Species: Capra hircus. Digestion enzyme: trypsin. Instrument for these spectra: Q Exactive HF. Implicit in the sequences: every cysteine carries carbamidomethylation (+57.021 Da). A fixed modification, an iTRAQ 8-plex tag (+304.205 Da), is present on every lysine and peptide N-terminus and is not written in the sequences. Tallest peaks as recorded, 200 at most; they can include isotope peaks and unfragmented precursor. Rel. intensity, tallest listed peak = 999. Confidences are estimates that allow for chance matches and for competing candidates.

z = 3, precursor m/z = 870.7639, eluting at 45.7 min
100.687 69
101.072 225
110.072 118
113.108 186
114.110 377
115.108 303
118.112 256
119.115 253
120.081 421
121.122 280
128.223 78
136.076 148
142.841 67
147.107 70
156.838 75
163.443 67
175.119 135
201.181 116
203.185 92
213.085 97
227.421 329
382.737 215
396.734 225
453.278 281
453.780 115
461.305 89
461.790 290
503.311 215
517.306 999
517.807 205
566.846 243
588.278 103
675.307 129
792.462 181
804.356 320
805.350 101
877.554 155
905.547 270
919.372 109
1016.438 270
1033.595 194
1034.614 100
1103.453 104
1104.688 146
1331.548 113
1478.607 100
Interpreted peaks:
immonium Q	101.072
tag reporter	113.108
tag reporter	114.110
tag reporter	115.108
tag reporter	118.112
tag reporter	119.115
tag reporter	121.122
immonium Y	136.076
y1	175.119
PD internal	213.085
b4(2+)	396.734
b5(2+)	453.278
b5(2+)+i	453.780
b1	461.305
b6(2+)	517.306
b6(2+)+i	517.807
b7(2+)	566.846
y4	588.278
y5	675.307
b4	792.462
y6	804.356
a5	877.554
b5	905.547
y7	919.372
y8	1016.438
b6	1033.595
y9	1103.453
y11	1331.548
y12	1478.607
Best candidate: RSPFLQVFNNSPDESSYYR
Match probability: 0.99
Error: -4.5 ppm | Measured neutral mass: 2609.270 Da | Residues whose order the peaks leave open: S2-F4, S16-Y18